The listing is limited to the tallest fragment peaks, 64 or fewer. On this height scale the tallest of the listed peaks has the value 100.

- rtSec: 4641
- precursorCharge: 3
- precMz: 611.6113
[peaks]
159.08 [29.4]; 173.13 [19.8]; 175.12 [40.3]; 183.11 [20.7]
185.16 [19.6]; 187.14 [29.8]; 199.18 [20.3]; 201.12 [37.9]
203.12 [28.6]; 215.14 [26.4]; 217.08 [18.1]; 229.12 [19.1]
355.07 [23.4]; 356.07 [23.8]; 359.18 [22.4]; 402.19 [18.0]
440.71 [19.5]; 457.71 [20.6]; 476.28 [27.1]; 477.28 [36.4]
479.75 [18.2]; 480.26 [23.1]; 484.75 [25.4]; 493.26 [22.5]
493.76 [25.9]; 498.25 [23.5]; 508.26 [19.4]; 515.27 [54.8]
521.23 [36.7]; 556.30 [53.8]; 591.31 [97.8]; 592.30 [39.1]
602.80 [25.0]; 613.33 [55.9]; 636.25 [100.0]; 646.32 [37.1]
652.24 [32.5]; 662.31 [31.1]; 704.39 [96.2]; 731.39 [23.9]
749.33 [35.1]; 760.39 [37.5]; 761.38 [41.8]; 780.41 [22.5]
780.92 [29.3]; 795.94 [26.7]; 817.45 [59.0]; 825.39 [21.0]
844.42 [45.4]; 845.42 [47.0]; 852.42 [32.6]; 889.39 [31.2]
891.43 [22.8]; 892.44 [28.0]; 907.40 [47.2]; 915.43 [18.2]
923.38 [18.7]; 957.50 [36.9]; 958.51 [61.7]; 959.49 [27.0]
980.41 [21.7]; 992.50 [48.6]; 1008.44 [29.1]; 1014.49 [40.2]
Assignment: KGTDIM(ox)YTGTIDC(cam)WR
Estimated probability: 0.99
Modified residues: oxidation on M6 and carbamidomethylation on C13 | Elemental formula: C78H121N21O26S2 | Calculated monoisotopic mass: 1831.8233 Da | Backbone bonds with an ion: 9 of 14 | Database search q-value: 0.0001 | Precursor neutral mass: 1831.812 Da | Order taken from the database: K1-D4, G9-T10, C13-W14
Annotation: {"636.25": "y4", "515.27": "b5", "907.40": "y7", "175.12": "y1", "521.23": "y3", "749.33": "y5", "889.39": "y7-H2O", "662.31": "b6", "1008.44": "y8", "498.25": "b5-NH3", "825.39": "b7", "402.19": "b4"}

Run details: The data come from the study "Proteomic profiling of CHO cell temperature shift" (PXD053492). Origin (species): Cricetulus griseus. Experimental condition: strain: CHO-K1 (monoclonal antibody producing); material: cells; medium: SFM-II; treatment: 37 °C (no shift). Digestion was done with trypsin. Instrument: Orbitrap Eclipse (fragmentation by HCD).